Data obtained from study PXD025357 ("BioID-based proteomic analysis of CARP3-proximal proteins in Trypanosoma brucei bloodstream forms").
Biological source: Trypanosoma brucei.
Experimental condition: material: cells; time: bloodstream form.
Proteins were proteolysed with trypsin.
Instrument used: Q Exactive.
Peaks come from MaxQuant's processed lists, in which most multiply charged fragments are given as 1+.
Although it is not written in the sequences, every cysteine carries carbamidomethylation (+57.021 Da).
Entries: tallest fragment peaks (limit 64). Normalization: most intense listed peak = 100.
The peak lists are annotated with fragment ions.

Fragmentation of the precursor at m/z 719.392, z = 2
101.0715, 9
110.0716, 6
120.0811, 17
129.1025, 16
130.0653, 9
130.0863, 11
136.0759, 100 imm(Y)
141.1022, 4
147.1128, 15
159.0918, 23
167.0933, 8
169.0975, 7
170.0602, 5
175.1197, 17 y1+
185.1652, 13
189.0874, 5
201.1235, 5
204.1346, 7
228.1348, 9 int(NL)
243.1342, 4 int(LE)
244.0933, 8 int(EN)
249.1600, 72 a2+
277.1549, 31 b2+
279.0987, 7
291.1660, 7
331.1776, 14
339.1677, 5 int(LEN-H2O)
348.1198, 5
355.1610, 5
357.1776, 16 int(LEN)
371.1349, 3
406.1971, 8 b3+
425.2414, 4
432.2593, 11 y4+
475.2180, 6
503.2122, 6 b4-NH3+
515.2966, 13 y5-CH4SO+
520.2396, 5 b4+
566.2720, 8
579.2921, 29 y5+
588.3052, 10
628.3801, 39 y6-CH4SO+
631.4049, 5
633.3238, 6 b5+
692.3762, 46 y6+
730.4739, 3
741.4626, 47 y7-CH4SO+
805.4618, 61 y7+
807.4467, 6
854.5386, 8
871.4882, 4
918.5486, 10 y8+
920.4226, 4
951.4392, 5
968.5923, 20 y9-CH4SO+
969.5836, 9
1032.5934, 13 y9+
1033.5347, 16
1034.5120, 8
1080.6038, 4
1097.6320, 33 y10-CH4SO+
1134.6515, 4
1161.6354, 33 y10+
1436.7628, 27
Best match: YLENLLIM[Oxidation]SAVR - 99%
Modified residues: oxidation on M8; Molecular formula: C64H108N16O19S; Bond coverage: 8 of 11; Protein match: Clathrin heavy chain (Tb10.70.0830, Q38B01); Location: 1037-1048; Protein's organism: Trypanosoma brucei